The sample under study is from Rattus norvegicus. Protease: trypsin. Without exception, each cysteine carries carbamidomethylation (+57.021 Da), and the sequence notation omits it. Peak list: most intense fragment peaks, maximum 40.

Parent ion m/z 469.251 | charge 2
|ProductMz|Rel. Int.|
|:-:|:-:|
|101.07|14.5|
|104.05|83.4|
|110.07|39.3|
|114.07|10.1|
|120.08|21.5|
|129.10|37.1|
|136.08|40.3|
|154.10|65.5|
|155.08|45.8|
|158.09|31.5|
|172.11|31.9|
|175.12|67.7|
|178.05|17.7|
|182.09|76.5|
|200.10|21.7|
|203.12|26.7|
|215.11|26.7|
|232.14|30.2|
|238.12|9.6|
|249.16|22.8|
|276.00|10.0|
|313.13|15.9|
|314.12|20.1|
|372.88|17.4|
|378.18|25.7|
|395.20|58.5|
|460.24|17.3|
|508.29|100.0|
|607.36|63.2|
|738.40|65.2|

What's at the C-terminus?
Residue: arginine (R).

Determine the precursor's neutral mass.
First m/z − 1.00728, then × 2: 936.487 Da.

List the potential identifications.
QAMVLYGR (confidence 0.99)

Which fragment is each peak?
a1 101.07, imm. M 104.05, imm. Y 136.08, y1-NH3 158.09, a2 172.11, y1 175.12, b2-H2O 182.09, b2 200.10, y2-NH3 215.11, y2 232.14, b3-H2O 313.13, b3-NH3 314.12, y3-NH3 378.18, y3 395.20, precursor-H2O(2+) 460.24, y4 508.29, y5 607.36, y6 738.40

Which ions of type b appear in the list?
b2.

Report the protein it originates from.
Lipocalin/cytosolic fatty-acid binding domain-containing protein (Mup5, A0A8I6AJN1), residues 162 to 169; the same sequence is also encoded elsewhere (other genes: 3).